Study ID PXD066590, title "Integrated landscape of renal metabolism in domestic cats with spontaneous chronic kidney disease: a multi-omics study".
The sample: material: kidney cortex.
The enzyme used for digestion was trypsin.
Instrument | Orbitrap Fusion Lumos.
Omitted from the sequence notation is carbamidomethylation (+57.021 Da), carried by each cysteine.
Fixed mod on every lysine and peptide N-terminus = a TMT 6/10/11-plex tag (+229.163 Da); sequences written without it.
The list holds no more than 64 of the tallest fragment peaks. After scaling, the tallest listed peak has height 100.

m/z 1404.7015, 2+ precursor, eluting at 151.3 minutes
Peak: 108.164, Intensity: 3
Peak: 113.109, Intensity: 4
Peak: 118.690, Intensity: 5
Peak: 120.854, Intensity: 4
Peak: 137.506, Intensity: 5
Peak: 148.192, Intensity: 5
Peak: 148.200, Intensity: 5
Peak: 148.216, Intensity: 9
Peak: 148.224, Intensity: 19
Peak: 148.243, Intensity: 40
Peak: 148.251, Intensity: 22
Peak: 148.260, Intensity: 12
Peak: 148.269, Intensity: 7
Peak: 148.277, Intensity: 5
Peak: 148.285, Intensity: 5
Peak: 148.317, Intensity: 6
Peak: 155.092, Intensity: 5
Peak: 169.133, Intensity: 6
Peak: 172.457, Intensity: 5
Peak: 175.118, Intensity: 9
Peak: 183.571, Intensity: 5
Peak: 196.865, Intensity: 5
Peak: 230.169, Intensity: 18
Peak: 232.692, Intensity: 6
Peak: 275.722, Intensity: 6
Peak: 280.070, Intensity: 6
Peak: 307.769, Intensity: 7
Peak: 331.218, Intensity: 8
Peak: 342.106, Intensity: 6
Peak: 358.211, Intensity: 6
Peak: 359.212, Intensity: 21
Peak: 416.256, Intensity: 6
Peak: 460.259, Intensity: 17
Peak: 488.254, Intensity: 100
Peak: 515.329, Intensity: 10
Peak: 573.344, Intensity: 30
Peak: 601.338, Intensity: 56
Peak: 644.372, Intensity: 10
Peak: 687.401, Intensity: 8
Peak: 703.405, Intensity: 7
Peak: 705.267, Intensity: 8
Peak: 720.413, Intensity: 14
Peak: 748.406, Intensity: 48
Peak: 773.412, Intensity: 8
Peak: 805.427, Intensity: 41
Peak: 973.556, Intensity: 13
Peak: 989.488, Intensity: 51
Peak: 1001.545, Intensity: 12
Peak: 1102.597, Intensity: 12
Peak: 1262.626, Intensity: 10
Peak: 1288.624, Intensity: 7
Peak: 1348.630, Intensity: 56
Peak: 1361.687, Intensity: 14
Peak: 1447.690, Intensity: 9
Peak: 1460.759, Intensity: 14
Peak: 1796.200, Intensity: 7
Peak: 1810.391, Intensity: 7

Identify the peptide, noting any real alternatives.
EEIFGPVTCVVPFDSEEEVIQR
Confidence: 99%

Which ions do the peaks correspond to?
y1	175.118
whole tag	230.169
a1	331.218
b1	359.212
y3	416.256
a2	460.259
b2	488.254
y4	515.329
a3	573.344
b3	601.338
y5	644.372
internal PFDSEE	705.267
a4	720.413
b4	748.406
y6	773.412
b5	805.427
a7	973.556
y8	989.488
b7	1001.545
b8	1102.597
b9	1262.626
y11	1348.630
b10	1361.687
y12	1447.690
b11	1460.759

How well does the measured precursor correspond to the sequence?
Taking 1404.7018 as the calculated m/z, the error equals -0.2 ppm.

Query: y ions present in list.
y1, y3, y4, y5, y6, y8, y11 and y12.

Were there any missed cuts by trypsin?
Missed sites: 0.